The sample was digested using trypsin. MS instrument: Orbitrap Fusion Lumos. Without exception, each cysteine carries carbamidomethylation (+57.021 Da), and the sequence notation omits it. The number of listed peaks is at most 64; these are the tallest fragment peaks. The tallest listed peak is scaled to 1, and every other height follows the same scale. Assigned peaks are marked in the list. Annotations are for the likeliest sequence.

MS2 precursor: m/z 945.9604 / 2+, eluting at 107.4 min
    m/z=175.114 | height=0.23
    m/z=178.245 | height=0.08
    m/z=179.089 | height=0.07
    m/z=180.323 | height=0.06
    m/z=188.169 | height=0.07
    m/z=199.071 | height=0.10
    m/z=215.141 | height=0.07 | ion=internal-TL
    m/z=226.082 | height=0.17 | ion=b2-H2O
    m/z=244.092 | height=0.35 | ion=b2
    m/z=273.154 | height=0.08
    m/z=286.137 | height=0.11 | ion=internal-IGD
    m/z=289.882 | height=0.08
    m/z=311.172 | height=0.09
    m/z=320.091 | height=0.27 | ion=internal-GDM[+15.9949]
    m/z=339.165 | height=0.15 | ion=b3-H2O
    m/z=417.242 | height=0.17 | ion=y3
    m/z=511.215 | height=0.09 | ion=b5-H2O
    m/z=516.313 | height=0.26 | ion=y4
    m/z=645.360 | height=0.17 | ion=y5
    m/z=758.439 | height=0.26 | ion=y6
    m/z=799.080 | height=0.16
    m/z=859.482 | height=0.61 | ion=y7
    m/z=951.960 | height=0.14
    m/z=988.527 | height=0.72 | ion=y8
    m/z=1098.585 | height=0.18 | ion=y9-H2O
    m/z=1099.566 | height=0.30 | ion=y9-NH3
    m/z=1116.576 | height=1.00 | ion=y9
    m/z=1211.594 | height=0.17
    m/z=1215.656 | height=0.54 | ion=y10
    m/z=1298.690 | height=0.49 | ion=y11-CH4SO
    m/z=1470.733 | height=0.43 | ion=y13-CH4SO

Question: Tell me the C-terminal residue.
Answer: Residue: arginine (R).

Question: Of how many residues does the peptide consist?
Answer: Residues: 16.

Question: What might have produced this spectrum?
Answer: ENIGDM[+15.9949]VQETLEVLER
Match probability: 0.99

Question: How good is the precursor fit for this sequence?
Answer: The m/z calculates to 945.9593, so the error is +1.2 ppm.

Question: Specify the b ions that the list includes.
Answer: b2.

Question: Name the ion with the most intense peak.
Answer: The ion y9 gives the peak at m/z 1116.576; it corresponds to the last 9 residues (QETLEVLER), charge 1+.